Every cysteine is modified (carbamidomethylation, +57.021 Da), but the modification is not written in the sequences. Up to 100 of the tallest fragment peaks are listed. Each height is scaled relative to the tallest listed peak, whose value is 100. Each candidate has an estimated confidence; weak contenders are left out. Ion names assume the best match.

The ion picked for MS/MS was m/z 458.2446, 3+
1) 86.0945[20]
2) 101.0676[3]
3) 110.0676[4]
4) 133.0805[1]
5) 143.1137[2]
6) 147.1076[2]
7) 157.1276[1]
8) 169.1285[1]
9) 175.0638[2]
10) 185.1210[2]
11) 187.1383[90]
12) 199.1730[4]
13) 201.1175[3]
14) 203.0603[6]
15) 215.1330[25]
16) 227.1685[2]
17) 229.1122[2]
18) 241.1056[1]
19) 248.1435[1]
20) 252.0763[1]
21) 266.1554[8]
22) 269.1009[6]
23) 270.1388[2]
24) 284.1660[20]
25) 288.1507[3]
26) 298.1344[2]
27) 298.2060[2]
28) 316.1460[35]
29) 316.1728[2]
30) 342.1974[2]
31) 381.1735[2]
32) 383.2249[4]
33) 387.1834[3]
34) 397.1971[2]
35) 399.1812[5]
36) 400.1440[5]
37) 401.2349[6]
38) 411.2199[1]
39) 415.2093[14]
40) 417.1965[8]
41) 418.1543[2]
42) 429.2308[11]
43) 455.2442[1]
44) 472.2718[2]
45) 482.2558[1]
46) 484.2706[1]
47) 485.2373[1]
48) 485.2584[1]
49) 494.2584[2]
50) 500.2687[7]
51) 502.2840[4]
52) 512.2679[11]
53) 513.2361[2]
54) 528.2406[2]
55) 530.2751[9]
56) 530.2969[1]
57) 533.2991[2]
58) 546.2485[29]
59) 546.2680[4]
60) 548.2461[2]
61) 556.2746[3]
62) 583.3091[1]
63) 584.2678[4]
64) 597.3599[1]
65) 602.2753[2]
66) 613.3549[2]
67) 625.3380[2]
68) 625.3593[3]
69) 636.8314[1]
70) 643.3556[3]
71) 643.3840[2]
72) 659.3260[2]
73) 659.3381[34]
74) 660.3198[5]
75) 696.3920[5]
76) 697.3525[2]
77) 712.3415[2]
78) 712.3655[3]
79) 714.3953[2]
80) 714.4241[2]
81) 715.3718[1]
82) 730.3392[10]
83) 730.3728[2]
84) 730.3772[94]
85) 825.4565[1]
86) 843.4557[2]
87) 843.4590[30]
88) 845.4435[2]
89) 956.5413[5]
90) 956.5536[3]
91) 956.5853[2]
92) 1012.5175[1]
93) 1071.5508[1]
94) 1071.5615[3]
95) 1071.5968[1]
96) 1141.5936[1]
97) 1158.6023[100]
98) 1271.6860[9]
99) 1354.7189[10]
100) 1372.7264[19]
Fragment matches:
147.1076: y1 +K
284.1660: y2 +H
415.2093: y3 +M
546.2485: y4 +M
659.3381: y5 +I
730.3728: y6 +A
843.4590: y7 +I
956.5413: y8 +L
1071.5615: y9 +D
1158.6023: y10 +S
1271.6860: y11 +L
215.1330: b2 +TL
417.1965: b4 +SD
530.2751: b5 +L
643.3556: b6 +I
714.3953: b7 +A
266.1554: y2-H2O
397.1971: y3-H2O
528.2406: y4-H2O
1141.5936: y10-NH3
399.1812: b4-H2O
512.2679: b5-H2O
625.3593: b6-H2O
696.3920: b7-H2O
1071.5508: b10-H2O
187.1383: a2
502.2840: a5
1372.7264: precursor
229.1122: int DL
241.1056: int MH-CO
269.1009: int MH
298.1344: int LSD-H2O
298.2060: int LIA
316.1460: int LSD
342.1974: int DLI
400.1440: int MMH
429.2308: int LSDL
86.0945: immonium L/I
110.0676: immonium H
Sequences that fit:
1) TLSDLIAIMMHK: high, 99%
Modified residues: none
Precursor error: -9.8 ppm
Share of listed intensity explained: 69%
Cleavages seen: 11 of 11
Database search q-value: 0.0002
Taxon: Helicobacter pylori
Observed mass: 1371.712 Da
Residues whose order the peaks leave open: none

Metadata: Experimental condition: organism: Helicobacter pylori. For digestion, trypsin was used.